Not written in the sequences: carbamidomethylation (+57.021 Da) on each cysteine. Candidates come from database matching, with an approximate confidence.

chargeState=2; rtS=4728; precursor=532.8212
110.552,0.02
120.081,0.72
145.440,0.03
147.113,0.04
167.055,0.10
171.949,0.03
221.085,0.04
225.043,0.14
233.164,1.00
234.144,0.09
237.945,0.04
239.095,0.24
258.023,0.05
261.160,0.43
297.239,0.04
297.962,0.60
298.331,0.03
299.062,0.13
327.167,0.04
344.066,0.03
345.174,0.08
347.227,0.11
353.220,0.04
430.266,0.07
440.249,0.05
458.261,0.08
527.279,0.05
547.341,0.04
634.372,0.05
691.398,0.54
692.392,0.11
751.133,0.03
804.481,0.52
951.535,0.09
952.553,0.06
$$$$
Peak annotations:
mz,ion
147.113,y_1
234.144,y_2
347.227,y_3
547.341,y_5
634.372,y_6
691.398,y_7
804.481,y_8
951.535,y_9
261.160,b_2
233.164,a_2
345.174,int. IGSS
120.081,Imm-F
Peptide call: LFIGSSLLSK
Confidence in the match: 0.99
Formula: C50H85N11O14
Theoretical neutral mass: 1063.6277 Da
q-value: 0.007
Source protein: Small ribosomal subunit protein uS15c (rps15, Q6YXP6)
Location: 5-14
Precursor neutral mass: 1063.628 Da
Residues whose order the peaks leave open: S6-L7

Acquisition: The study's record names Physcomitrium patens and Arabidopsis thaliana. enzyme=trypsin. Data were collected on Q Exactive.